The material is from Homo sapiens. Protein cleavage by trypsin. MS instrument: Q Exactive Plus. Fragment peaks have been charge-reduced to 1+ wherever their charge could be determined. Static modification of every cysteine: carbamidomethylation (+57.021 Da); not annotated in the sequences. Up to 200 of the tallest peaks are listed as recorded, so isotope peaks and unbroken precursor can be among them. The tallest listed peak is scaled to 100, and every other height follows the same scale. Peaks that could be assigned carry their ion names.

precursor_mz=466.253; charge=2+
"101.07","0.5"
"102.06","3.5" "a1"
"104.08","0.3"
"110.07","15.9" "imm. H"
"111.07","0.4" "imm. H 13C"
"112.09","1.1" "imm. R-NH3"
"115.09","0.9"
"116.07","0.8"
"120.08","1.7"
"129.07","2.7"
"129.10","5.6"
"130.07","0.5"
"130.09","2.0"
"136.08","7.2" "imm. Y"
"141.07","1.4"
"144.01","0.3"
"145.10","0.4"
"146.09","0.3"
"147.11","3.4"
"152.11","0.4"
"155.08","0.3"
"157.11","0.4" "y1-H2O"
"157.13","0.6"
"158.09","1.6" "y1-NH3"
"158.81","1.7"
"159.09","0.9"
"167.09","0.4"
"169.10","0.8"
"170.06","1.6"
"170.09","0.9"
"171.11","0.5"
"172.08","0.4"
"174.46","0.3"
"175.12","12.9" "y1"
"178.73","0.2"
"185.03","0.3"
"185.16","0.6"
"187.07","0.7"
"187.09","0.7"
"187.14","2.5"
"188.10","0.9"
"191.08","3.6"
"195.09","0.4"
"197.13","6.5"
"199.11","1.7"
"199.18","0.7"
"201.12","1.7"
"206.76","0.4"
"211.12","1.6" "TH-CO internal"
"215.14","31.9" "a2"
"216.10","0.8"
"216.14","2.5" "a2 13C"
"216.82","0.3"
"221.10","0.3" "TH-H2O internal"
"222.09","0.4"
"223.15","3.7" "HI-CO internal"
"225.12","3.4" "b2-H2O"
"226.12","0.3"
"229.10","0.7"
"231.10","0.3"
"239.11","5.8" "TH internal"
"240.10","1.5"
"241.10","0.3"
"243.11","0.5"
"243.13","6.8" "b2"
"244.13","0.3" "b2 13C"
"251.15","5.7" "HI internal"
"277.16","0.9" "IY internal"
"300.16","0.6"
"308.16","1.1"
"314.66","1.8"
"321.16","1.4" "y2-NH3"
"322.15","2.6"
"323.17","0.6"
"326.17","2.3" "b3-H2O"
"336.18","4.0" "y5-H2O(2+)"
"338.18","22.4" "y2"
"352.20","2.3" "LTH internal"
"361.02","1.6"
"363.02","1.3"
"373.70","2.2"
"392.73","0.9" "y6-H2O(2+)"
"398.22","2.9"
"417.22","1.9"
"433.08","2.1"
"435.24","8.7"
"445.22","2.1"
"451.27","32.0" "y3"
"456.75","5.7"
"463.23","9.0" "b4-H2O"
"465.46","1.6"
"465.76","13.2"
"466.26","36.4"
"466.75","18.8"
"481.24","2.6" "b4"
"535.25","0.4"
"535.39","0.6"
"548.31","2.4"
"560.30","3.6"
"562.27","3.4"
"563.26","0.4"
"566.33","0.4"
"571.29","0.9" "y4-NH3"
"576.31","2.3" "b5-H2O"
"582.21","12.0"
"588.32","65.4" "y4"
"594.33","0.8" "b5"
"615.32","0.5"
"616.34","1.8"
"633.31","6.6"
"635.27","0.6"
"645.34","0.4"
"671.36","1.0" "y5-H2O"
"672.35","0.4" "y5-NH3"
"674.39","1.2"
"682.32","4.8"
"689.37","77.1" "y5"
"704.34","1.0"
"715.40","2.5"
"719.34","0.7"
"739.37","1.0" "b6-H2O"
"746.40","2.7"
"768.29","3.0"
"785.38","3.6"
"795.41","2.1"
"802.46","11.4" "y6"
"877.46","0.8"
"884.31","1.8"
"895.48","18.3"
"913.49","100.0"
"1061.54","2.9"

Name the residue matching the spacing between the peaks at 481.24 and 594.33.
The spacing comes out at 113.09. That corresponds to leucine or isoleucine (L/I), residue mass 113.08.

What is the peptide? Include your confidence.
- ELTHIYR (99%)

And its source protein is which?
Oxysterol-binding protein 1 (OSBP, P22059), residues 782 to 788.

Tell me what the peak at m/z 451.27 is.
It is y3 at m/z 451.27: the last 3 residues (IYR), charge 1+.